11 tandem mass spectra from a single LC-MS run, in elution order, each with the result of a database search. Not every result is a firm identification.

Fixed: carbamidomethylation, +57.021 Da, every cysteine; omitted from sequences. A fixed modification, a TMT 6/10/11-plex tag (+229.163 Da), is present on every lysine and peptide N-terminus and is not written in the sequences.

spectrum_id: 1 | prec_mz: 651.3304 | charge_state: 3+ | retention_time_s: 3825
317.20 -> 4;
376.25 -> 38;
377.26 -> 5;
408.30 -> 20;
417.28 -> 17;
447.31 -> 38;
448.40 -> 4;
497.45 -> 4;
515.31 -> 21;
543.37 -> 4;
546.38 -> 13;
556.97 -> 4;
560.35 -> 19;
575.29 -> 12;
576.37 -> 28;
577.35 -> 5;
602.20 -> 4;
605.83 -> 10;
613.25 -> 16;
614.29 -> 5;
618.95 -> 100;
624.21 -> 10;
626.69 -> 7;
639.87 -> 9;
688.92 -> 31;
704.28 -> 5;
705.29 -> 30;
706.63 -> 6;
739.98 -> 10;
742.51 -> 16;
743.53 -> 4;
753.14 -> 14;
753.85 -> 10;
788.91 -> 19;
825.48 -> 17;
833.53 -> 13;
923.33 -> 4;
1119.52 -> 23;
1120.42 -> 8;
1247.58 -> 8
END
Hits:
* SPEAQT(+79.97)PVQEEAK: 0.99
Mods: phosphorylation on T6; Calculated mass: 1950.9705 Da; Precursor error: -0.6 ppm; Cleavages seen: 9 of 12; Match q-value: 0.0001; Protein: Neurofilament heavy polypeptide (Nefh, P19246)
Peak identities: 317.20: b1 | 376.25: y1 | 377.26: y1 13C | 417.28: y5(2+) | 447.31: y2 | 448.40: y2 13C | 515.31: a3 or y7(2+) | 543.37: b3 | 556.97: y8-98(2+) | 560.35: b8(2+) | 575.29: b9-98(2+) | 576.37: y3 | 577.35: y3 13C | 605.83: y8(2+) | 618.95: prec-98(3+) | 624.21: b9(2+) | 639.87: b10-98(2+) | 688.92: b10(2+) | 704.28: b11-98(2+) | 705.29: y10(2+) or y4 | 739.98: b12-98(2+) | 742.51: b5 | 743.53: b5 13C | 753.14: b11(2+) | 788.91: b12(2+) | 825.48: b6-98 | 833.53: y5 | 923.33: b6 | 1119.52: b8 | 1120.42: b8 13C | 1247.58: b9

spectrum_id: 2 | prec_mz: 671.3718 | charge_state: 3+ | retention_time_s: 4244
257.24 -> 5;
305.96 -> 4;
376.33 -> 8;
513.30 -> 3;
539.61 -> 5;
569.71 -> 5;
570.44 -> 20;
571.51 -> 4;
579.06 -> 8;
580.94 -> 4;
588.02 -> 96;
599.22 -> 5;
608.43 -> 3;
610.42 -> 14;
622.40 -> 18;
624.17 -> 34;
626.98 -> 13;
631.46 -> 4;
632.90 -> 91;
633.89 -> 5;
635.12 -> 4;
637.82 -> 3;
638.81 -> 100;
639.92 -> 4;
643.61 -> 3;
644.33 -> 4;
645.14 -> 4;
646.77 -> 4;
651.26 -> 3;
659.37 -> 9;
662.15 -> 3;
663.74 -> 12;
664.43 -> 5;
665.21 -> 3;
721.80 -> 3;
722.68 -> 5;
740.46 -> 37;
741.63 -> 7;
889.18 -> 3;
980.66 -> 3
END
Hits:
* AAVVTS(+79.97)PPPTTAPHK: 0.90
* AAVVT(+79.97)SPPPTTAPHK: 0.05
Mods: phosphorylation on S6; Calculated mass: 2011.0909 Da; Precursor error: +1.3 ppm; Cleavages seen: 7 of 14; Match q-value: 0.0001; Protein: Alpha-adducin (Add1, Q9QYC0)
Peak identities (top candidate): 257.24: y2(2+) | 376.33: y1 | 513.30: y2 | 539.61: y8(2+) | 570.44: b4 | 571.51: b4 13C | 588.02: y9(2+) | 610.42: y3 | 622.40: y10-98(2+) | 638.81: prec-98(3+) | 664.43: y4-17 | 740.46: b6-98 | 741.63: b6-98 13C | 980.66: y7

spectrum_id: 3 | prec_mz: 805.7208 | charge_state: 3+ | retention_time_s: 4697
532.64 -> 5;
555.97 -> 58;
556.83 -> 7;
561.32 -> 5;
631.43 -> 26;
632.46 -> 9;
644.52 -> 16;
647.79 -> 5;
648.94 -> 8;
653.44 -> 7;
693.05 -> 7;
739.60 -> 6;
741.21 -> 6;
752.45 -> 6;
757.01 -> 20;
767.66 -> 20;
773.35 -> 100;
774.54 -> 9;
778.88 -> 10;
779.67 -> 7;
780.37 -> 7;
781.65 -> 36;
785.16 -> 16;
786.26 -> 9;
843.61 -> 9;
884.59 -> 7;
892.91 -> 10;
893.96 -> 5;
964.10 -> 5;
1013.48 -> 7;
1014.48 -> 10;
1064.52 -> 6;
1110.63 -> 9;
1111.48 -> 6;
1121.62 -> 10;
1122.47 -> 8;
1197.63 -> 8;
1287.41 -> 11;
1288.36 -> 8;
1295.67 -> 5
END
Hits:
* QSS(+79.97)HSDLGPSPPTALPSSANR: 0.35
* QS(+79.97)SHSDLGPSPPTALPSSANR: 0.30
* QSSHS(+79.97)DLGPSPPTALPSSANR: 0.25
Protein: Cortactin-binding protein 2 (Cttnbp2, B9EJA2)
Peak identities (top candidate): 555.97: y11(2+) | 631.43: y6 | 632.46: y6 13C | 644.52: b10-18(2+) | 647.79: y13(2+) | 693.05: b11-18(2+) | 773.35: prec-98(3+) | 781.65: y16-18(2+) | 892.91: b15(2+) or b16-98(2+) | 1013.48: y10 | 1064.52: b7 | 1110.63: y11 | 1111.48: y11 13C | 1121.62: b8 | 1122.47: b8 13C | 1197.63: y12

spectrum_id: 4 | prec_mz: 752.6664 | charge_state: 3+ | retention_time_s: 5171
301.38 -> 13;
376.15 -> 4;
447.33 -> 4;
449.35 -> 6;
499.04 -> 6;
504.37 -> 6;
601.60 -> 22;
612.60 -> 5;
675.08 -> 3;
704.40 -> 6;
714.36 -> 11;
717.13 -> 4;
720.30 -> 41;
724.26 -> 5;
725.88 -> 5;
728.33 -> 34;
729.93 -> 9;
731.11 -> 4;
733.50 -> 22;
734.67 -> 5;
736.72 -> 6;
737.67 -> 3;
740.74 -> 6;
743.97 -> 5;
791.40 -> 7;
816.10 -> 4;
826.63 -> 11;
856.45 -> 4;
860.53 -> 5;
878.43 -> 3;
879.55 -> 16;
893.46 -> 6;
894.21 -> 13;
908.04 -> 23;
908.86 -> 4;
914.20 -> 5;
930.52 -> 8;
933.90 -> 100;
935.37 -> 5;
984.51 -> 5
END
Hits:
* LQHSMAVSAS(+79.97)MEEGGCPR: 0.65
* LQHSMAVS(+79.97)ASMEEGGCPR: 0.25
Protein: Capping protein inhibiting regulator of actin like (Cracdl, E9Q3M9)
Peak identities (top candidate): 449.35: b6(2+) | 612.60: b10-98(2+) | 720.30: prec-98(3+) | 791.40: b12(2+) | 826.63: b5 | 879.55: b6-18 | 893.46: y16(2+) | 935.37: y8

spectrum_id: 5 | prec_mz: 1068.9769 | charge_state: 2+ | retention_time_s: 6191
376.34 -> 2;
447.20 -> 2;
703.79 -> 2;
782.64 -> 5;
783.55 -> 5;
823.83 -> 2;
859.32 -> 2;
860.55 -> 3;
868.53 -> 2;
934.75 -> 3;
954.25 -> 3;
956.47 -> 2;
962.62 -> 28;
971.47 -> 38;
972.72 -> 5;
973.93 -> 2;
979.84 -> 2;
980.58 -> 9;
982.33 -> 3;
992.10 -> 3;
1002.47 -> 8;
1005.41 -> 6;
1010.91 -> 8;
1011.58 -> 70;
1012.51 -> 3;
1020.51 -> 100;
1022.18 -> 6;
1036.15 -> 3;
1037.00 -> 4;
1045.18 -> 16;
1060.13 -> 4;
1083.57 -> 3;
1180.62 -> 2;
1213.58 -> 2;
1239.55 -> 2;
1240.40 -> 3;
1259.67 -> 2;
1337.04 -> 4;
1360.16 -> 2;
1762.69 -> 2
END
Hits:
* FYYSS(+79.97)GS(+79.97)SSPTHAK: 0.25
* FYYS(+79.97)SGS(+79.97)SSPTHAK: 0.20
* FYYSS(+79.97)GSSS(+79.97)PTHAK: 0.10
* FYYS(+79.97)SGSSS(+79.97)PTHAK: 0.10
Peak identities (top candidate): 376.34: y1 | 447.20: y2 | 782.64: y5 | 859.32: b5-98 | 956.47: y7 | 1060.13: prec-18(2+) | 1083.57: b7-98 | 1180.62: y9 | 1240.40: a8

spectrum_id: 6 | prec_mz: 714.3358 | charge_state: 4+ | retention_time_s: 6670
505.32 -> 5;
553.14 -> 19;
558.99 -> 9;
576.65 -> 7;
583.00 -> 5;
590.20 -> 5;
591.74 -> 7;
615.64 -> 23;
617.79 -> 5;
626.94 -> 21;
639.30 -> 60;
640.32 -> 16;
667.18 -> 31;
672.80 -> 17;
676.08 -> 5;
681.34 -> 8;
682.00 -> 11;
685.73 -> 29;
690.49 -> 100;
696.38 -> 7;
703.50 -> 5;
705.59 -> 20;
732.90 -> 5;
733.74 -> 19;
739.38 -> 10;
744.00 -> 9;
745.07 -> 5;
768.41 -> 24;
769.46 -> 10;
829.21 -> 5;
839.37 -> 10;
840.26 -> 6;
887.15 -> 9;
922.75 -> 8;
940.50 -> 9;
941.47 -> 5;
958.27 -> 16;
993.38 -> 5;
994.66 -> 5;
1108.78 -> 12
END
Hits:
* ETAAAHQASSS(+79.97)PPIDAATAEPYGFR: 0.50
* ETAAAHQAS(+79.97)SSPPIDAATAEPYGFR: 0.15
* ETAAAHQASS(+79.97)SPPIDAATAEPYGFR: 0.15
Protein: Microtubule-associated protein 1B (Map1b, P14873)
Peak identities (top candidate): 505.32: b8(2+) | 626.94: b11-98(2+) | 639.30: y5 | 640.32: y5 13C | 744.00: y14-18(2+) | 768.41: y6 | 769.46: y6 13C | 839.37: y7 | 840.26: y7 13C | 887.15: b15(2+) | 922.75: b16(2+) | 940.50: y8 | 941.47: y8 13C | 958.27: b17(2+) | 1108.78: b20(2+)

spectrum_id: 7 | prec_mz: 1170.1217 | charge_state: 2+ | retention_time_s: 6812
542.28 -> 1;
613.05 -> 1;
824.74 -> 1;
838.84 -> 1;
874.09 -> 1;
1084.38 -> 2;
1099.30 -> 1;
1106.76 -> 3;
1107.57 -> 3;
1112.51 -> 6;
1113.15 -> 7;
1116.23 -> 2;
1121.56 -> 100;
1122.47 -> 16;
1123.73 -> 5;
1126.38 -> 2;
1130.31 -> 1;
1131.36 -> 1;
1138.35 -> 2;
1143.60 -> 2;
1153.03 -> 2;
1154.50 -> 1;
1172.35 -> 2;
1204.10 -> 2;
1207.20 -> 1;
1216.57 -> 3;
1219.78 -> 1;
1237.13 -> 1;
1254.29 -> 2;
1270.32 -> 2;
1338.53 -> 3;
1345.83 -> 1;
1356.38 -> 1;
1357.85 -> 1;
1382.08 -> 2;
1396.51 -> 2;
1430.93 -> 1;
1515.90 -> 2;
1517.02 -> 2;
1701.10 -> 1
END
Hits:
* RSS(+79.97)AIGIENIQEVQEK: 0.50
* RS(+79.97)SAIGIENIQEVQEK: 0.40
Protein: Rap1 GTPase-activating protein 1 (Rap1gap, A2ALS5)
Peak identities (top candidate): 542.28: b3-98 | 1106.76: b8-17 | 1121.56: prec-98(2+) | 1123.73: b8 | 1216.57: y8

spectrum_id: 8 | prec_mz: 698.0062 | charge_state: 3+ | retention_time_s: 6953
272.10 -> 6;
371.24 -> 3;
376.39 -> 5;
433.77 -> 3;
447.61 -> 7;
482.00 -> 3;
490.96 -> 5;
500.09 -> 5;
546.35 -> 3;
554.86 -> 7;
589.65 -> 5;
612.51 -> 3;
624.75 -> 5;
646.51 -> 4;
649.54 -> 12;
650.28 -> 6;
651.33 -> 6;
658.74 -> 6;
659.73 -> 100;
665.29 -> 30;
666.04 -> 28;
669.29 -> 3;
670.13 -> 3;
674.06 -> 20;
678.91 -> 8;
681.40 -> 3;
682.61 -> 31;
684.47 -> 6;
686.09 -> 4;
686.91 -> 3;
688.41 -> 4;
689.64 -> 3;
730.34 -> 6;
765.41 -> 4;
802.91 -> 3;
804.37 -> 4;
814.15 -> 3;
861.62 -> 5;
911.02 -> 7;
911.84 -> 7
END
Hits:
* GLLHGWSQSS(+79.97)TEEVPR: 0.50
* GLLHGWSQS(+79.97)STEEVPR: 0.40
* GLLHGWS(+79.97)QSSTEEVPR: 0.05
Protein: Sorbin and SH3 domain-containing protein 2 (Sorbs2, Q3UTJ2)
Peak identities (top candidate): 272.10: y2 | 371.24: y3 | 500.09: y4 | 554.86: b8(2+) | 650.28: b4 | 665.29: prec-98(3+) | 730.34: y6

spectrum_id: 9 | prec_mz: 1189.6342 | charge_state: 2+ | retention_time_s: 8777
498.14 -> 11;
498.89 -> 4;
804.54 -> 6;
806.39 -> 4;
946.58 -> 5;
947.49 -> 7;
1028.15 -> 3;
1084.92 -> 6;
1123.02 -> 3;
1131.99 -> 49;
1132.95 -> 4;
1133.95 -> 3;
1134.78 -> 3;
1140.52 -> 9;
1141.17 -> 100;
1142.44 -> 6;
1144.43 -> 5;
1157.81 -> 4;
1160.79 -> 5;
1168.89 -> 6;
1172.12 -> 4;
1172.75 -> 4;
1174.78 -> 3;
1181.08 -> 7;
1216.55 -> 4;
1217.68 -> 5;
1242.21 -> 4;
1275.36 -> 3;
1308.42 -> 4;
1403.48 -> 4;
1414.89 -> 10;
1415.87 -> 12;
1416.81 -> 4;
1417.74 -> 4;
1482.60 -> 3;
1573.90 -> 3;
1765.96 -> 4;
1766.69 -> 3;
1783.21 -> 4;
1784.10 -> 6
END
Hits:
* QAS(+79.97)PLGTPTPEADTTLLK: 0.90
Mods: phosphorylation on S3; Calculated mass: 2377.2548 Da; Precursor error: -0.4 ppm; Cleavages seen: 4 of 17; Protein: GTP-binding protein REM 2 (Rem2, Q8VEL9)
Peak identities: 498.14: b3-98 | 804.54: y5 | 806.39: b5 | 946.58: b7-18 | 947.49: b7-17 | 1140.52: prec-98(2+) | 1414.89: y11 | 1765.96: y15-17 | 1783.21: y15

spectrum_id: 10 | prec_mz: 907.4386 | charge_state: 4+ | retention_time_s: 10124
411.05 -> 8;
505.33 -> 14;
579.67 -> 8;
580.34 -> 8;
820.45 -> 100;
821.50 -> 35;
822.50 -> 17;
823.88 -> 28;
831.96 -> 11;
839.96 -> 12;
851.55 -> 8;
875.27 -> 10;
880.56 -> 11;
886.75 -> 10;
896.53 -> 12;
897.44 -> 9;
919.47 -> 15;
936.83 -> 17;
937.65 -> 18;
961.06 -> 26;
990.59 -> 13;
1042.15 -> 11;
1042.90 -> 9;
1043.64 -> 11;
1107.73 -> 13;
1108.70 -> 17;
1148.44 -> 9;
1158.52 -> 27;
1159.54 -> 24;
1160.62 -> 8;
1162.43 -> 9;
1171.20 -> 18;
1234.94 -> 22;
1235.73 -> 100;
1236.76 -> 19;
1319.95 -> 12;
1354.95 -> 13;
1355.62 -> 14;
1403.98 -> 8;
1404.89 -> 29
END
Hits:
* SKS(+79.97)MTSELEEMEYEQQPAAVPSMEK: 0.30
* SKSMTS(+79.97)ELEEMEYEQQPAAVPSMEK: 0.25
* SKSMT(+79.97)SELEEMEYEQQPAAVPSMEK: 0.15
* S(+79.97)KSMTSELEEMEYEQQPAAVPSMEK: 0.15
Protein: SH3 and multiple ankyrin repeat domains protein 1 (Shank1, D3YZU4)
Peak identities (top candidate): 505.33: y2 | 820.45: y5 | 821.50: y5 13C | 896.53: b11(2+) | 919.47: y6 | 961.06: b12(2+) | 990.59: y7 | 1043.64: y8-18 | 1158.52: y9 | 1159.54: y9 13C | 1171.20: b15(2+) | 1234.94: b16(2+) or b17-98(2+) | 1355.62: b20-98(2+) | 1403.98: b21-98(2+) or b20(2+)

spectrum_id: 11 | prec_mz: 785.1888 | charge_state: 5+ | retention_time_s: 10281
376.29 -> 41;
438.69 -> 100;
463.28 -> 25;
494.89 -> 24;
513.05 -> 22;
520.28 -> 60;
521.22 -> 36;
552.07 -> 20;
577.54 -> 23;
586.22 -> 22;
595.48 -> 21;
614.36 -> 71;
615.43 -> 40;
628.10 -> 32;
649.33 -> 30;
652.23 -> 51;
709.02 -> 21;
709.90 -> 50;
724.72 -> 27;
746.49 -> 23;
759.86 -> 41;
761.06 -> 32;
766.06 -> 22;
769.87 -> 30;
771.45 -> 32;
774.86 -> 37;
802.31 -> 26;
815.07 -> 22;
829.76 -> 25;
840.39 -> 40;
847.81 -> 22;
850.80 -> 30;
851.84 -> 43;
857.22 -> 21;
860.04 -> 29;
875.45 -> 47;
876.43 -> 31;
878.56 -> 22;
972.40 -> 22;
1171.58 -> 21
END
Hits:
* AELAPETTET(+79.97)PVETPETVQATDLSLNPEEGSK: 0.45
* AELAPETTETPVET(+79.97)PETVQATDLSLNPEEGSK: 0.25
* AELAPETT(+79.97)ETPVETPETVQATDLSLNPEEGSK: 0.05
* AELAPETTETPVETPET(+79.97)VQATDLSLNPEEGSK: 0.05
Peak identities (top candidate): 376.29: y1 | 463.28: y2 | 520.28: y3 | 552.07: y8(2+) | 595.48: y9(2+) | 614.36: b4 | 649.33: y4 | 759.86: y12(2+) | 840.39: b6 | 875.45: y6 | 876.43: y6 13C | 972.40: y7-17 | 1171.58: b9

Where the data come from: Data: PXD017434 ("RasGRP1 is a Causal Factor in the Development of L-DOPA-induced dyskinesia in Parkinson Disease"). Taxon: Mus musculus. The study asks how striatal RasGRP1 contributes to L-DOPA-induced dyskinesia in a 6-hydroxydopamine lesioned mouse model of Parkinson disease. Striatum from wild type and RasGRP1 knockout mice treated with L-DOPA was analysed by TMT-labelled phosphoproteomics, with both genotypes multiplexed in each plex. Sample details: material: striatum; treatment: L-DOPA; extract: phosphopeptide enrichment (Fe-NTA). Digested with trypsin. Mass spectrometer: Orbitrap Fusion. Fragmentation method: CID. Expect fragment mass errors of up to 0.5 m/z.